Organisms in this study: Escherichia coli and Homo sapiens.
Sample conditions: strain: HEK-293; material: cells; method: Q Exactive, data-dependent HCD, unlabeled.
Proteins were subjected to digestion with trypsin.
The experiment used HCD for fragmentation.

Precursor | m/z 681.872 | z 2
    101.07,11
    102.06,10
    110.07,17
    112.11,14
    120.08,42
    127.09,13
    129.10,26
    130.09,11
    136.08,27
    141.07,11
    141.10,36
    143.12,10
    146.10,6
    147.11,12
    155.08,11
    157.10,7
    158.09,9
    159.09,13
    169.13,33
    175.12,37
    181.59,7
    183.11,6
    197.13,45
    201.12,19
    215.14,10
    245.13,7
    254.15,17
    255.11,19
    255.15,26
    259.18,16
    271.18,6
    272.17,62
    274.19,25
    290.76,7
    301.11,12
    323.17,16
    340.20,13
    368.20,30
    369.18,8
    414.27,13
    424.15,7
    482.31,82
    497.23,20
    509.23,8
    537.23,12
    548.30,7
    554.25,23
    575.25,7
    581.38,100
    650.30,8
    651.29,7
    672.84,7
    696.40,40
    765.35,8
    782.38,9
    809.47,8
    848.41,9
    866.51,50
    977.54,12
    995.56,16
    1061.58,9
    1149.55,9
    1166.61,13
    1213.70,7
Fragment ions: 175.12 [y1], 272.17 [y2], 482.31 [y4], 581.38 [y5], 696.40 [y6], 809.47 [y7], 866.51 [y8], 995.56 [y9], 1166.61 [y11], 197.13 [b2], 254.15 [b3], 368.20 [b4], 497.23 [b5], 554.25 [b6], 782.38 [b8], 158.09 [y1-NH3], 255.15 [y2-NH3], 340.20 [y6-NH3^2+], 977.54 [y9-H2O], 537.23 [b6-NH3], 765.35 [b8-NH3], 112.11 [a1], 169.13 [a2], 301.11 [GNE internal], 102.06 [imm E]
Suggested sequence: (+26)-IGGNEGIDVPIPR (0.90)
Share of listed intensity explained: 59%; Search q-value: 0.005; Organism: Homo sapiens; Measured neutral mass: 1361.729 Da; Stretches of unproven order: I1-G2, P10-I11